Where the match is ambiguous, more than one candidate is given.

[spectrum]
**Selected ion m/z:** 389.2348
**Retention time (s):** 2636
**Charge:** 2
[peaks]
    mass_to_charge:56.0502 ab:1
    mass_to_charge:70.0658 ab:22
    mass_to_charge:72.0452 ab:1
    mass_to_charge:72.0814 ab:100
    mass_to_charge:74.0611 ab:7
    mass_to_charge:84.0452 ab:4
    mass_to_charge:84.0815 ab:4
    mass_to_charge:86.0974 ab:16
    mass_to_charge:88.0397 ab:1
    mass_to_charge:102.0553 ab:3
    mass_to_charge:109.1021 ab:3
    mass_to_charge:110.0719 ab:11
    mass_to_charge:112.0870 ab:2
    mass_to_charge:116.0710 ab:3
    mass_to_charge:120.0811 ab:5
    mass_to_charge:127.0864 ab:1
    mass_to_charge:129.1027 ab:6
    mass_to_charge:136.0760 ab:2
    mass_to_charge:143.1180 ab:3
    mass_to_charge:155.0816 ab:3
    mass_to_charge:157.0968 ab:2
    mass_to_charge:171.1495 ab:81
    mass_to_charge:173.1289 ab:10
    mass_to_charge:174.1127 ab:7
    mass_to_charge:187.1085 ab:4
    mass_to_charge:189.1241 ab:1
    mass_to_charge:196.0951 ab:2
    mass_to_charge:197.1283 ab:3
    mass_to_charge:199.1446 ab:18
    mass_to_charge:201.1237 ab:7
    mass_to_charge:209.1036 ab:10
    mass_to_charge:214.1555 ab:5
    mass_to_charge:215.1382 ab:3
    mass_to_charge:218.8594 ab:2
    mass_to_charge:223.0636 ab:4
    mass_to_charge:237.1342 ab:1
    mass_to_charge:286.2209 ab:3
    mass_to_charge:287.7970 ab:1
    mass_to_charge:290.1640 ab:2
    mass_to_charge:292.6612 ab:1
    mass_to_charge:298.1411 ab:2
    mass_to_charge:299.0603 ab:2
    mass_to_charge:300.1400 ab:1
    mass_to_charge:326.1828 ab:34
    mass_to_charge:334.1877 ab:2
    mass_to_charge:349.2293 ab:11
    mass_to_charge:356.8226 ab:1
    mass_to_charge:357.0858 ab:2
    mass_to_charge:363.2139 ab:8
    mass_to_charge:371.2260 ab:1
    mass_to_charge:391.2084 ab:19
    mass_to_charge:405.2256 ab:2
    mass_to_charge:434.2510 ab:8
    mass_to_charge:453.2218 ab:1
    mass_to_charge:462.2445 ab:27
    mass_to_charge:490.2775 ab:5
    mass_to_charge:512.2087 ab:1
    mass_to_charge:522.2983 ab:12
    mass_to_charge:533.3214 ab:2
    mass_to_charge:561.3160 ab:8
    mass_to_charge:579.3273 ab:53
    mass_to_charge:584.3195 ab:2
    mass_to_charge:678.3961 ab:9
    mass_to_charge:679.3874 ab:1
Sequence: VVGPVHAV (highly likely, 90%)
PTMs: none
Error: +0.7 ppm
From protein: Inactive histone-lysine N-methyltransferase 2E (KMT2E, Q8IZD2)
Species: Homo sapiens
Neutral mass: 776.455 Da
What each peak is: [(189.1241, "y2"), (326.1828, "y3"), (522.2983, "y5"), (579.3273, "y6"), (290.1640, "y6(2+)"), (678.3961, "y7"), (199.1446, "b2"), (171.1495, "a2"), (127.0864, "internal GP-28"), (129.1027, "internal VG-28"), (155.0816, "internal GP"), (157.0968, "internal VG"), (197.1283, "internal PV"), (209.1036, "internal HA"), (237.1342, "internal VH"), (334.1877, "internal PVH"), (391.2084, "internal GPVH"), (405.2256, "internal PVHA"), (70.0658, "imm(P)"), (72.0814, "imm(V)"), (110.0719, "imm(H)")]

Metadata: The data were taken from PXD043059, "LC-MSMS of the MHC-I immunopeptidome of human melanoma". This sample is of Homo sapiens origin. Sample details: extract: MHC class I immunoprecipitated peptides. Data were acquired on peptides that had not been treated with a protease. The mass spectrometer used for acquisition was orbitrap.